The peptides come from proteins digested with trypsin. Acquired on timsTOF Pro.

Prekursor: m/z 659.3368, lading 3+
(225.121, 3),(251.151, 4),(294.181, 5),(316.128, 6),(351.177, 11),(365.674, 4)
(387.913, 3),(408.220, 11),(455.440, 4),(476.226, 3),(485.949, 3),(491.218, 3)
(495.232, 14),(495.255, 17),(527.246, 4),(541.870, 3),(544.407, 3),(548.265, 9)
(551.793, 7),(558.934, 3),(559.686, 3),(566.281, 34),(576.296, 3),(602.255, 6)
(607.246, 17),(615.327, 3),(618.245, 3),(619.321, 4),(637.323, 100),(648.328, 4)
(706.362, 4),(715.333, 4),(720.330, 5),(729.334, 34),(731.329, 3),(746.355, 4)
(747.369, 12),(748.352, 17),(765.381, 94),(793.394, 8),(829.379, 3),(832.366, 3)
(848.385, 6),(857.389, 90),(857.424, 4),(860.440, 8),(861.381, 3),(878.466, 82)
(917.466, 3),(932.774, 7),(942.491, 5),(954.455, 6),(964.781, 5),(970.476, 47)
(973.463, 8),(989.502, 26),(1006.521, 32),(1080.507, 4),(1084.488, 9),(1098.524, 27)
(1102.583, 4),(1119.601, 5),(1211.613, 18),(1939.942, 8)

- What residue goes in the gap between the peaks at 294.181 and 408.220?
  Observed difference: 114.039. Matching residue: asparagine (N). Residue mass: 114.043.

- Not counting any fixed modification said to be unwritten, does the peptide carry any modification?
  Yes - oxidation on M4.

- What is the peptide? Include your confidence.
  IHPM(+15.99)AYQLQLQAASNFK
Assignment confidence: 0.99

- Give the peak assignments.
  {"y6": 637.323, "y7": 765.381, "b7": 857.389, "y8": 878.466, "b8": 970.476, "b6": 729.334, "b5": 566.281, "y9": 1006.521, "b9": 1098.524, "y9-NH3": 989.502, "b10": 1211.613, "y4": 495.255, "y7-NH3": 748.352, "int(PM(+15.99)AYQ)": 607.246, "b4": 495.232, "y7-H2O": 747.369, "y3": 408.220, "b5-H2O": 548.265, "b7-CH4SO": 793.394, "y8-H2O": 860.440, "y10-NH3²⁺": 551.793, "int(PM(+15.99)A)": 316.128, "y2": 294.181, "y10": 1119.601, "int(PM(+15.99)AYQL)": 720.330, "b9-H2O": 1080.507, "b2": 251.151, "y6-H2O": 619.321, "y10-NH3": 1102.583, "y11-H2O²⁺": 615.327}

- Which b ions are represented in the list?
  b2, b4, b5, b6, b7, b8, b9 and b10.

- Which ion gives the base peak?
  m/z 637.323 = y6; the last 6 residues (AASNFK), charge 1+.

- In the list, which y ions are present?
  y2, y3, y4, y6, y7, y8, y9 and y10.

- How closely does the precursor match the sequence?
  With a calculated m/z of 659.3401, the error comes to -5.1 ppm.